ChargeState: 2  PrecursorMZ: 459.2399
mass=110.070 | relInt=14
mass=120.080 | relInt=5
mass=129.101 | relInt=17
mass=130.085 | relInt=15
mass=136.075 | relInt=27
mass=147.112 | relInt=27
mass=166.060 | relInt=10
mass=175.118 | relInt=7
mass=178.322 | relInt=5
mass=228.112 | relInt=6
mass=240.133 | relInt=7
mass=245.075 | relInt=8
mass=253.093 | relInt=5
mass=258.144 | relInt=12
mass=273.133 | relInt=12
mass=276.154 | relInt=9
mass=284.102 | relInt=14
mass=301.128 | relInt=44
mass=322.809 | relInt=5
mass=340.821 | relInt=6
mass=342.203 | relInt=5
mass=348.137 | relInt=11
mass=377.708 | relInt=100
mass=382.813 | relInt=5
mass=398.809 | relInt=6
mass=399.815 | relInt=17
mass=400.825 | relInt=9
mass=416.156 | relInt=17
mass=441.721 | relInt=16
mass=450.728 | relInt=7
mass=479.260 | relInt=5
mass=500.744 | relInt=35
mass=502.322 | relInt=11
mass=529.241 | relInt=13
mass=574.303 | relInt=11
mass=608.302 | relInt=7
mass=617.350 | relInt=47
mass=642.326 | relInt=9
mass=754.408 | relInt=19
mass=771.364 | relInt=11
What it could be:
1. YHDLLEK: firm, 99%
PTMs: none; Formula: C42H64N10O13; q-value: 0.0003; Protein match: FGENESH: predicted gene_3.453 protein (FGENESH: predicted gene_3.453, A0A0K3CG16); Residues whose order the peaks leave open: none
What each peak is: 110.070 (imm(H)) | 129.101 (y1-H2O) | 130.085 (y1-NH3) | 136.075 (imm(Y)) | 147.112 (y1) | 253.093 (internal HD) | 258.144 (y2-H2O) | 273.133 (a2) | 276.154 (y2) | 301.128 (b2) | 342.203 (internal DLL) | 377.708 (y6^2+) | 416.156 (b3) | 450.728 (prec-NH3^2+) | 479.260 (internal HDLL) | 502.322 (y4) | 529.241 (b4) | 617.350 (y5) | 642.326 (b5) | 754.408 (y6) | 771.364 (b6)

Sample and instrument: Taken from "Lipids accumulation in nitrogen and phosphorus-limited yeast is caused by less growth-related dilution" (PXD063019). The study covers Yarrowia lipolytica and Rhodotorula toruloides. The sample: strain: IFO0880; material: cells; method: label-free data-dependent acquisition, Orbitrap Fusion Lumos. Digestion enzyme: trypsin. Fragmentation method: HCD.